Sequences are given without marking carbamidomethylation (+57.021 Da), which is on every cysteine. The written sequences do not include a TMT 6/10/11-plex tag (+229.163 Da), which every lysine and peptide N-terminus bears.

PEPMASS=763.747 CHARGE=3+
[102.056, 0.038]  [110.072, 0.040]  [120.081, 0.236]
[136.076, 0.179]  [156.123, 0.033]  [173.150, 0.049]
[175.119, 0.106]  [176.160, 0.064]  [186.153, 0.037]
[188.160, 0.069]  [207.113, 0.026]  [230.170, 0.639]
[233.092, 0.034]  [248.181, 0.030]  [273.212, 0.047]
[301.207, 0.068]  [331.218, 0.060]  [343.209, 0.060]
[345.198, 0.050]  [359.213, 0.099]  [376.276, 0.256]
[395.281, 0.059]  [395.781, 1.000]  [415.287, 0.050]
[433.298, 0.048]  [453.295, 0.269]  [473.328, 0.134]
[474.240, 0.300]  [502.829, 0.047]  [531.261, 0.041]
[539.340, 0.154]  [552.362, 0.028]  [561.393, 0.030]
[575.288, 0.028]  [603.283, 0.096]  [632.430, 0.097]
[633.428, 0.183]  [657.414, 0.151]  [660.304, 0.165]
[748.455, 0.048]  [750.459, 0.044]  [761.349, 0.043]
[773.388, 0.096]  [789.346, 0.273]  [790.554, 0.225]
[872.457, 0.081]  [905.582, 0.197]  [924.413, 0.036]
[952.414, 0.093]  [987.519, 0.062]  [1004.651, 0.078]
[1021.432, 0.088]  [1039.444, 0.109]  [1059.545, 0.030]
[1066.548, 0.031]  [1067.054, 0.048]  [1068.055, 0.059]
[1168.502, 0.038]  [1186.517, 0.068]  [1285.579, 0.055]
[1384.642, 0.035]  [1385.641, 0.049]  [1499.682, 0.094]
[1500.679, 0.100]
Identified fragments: y1 at 376.276, y3 at 790.554, y3++ at 395.781, y4 at 905.582, y4++ at 453.295, y5 at 1004.651, y5++ at 502.829, y6++ at 552.362, b1 at 359.213, b2 at 474.240, b3 at 603.283, b4 at 660.304, b5 at 789.346, b6 at 952.414, b7 at 1039.444, b8 at 1186.517, b9 at 1285.579, b10 at 1384.642, b11 at 1499.682, b7-H2O at 1021.432, b8-H2O at 1168.502, a1 at 331.218, a3 at 575.288, a5 at 761.349, a6 at 924.413, int GK at 415.287, imm(E) at 102.056, imm(F) at 120.081, imm(Y) at 136.076, whole tag at 230.170, b10 M+1 at 1385.641, b11 M+1 at 1500.679
First choice: EDQ(deam)GEYSFVVDGKK, 98%
Molecular formula: C94[13C]12H164N19[15N]3O33 | Calculated mass: 2288.2145 Da | Intensity explained: 71% | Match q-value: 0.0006 | Protein: Titin (Ttn, A2ASS6) | Residues: 2337-2350 | Observed mass: 2288.219 Da

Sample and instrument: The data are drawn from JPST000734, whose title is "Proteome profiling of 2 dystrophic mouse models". Species: Mus musculus. Experimental condition: strain: C57BL/6 background; material: tibialis anterior muscle; health: mixed: healthy and Duchenne muscular dystrophy models; time: 16 weeks of age; multiplexed genotypes: wild type, mdx, mdx52 (3 mice each); fraction: IEF fraction 21. The sample was digested using trypsin. Run on Q Exactive, fragmented with HCD.